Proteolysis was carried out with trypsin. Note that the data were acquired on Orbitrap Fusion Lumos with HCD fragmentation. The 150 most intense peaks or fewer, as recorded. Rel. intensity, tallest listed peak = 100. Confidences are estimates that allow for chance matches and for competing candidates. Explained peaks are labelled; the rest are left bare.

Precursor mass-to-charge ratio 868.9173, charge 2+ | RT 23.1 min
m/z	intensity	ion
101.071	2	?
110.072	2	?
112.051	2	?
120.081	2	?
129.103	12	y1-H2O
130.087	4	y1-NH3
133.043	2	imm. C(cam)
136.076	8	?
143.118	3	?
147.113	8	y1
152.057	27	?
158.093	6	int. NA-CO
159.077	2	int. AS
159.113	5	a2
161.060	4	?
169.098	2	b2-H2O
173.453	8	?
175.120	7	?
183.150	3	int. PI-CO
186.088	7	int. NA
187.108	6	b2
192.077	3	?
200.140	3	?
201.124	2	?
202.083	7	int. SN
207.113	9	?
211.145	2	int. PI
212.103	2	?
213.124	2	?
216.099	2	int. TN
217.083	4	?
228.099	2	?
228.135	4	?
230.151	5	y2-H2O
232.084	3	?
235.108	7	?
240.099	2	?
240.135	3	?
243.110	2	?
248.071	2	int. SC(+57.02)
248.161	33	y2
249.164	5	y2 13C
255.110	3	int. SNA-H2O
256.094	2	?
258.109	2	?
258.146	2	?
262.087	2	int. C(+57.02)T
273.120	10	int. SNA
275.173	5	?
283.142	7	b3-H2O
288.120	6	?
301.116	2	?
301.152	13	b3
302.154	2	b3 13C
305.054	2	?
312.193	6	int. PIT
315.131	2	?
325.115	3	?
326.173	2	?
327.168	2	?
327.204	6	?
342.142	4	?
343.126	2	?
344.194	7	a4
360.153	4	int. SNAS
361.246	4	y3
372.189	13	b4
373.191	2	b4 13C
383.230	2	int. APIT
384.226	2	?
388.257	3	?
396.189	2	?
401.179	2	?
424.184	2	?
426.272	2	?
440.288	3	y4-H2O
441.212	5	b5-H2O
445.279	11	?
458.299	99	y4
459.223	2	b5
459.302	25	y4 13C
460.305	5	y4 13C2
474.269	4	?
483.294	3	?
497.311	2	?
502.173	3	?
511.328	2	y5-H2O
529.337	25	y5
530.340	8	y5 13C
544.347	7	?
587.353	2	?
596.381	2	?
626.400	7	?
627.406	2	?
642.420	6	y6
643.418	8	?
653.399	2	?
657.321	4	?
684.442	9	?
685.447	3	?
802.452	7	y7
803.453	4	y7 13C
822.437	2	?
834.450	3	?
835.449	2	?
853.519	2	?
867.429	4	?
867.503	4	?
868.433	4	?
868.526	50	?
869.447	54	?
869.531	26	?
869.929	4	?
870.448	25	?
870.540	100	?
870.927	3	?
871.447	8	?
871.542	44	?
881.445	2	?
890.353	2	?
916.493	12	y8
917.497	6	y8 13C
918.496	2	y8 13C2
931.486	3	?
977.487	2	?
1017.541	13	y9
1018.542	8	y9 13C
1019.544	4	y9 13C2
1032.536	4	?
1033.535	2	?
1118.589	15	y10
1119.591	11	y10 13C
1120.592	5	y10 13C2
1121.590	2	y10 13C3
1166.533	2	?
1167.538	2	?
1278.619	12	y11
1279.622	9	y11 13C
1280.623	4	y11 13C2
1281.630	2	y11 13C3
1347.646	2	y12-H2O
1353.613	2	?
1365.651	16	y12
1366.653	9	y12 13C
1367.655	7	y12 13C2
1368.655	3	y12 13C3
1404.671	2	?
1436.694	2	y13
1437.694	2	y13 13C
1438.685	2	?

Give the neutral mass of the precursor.
That works out to 1735.820 Da: (m/z − 1.00728) × 2.

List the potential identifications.
VSNASC(+57.02)TTNC(+57.02)LAPITK [99%]

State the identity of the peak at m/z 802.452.
The identity of the m/z 802.452 peak is y7: the last 7 residues (CLAPITK), charge 1+.

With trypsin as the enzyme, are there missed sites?
No.

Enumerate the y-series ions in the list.
y1, y2, y3, y4, y5, y6, y7, y8, y9, y10, y11, y12 and y13.

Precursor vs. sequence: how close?
The calculated m/z equals 868.9189; accordingly, the error equals -1.9 ppm.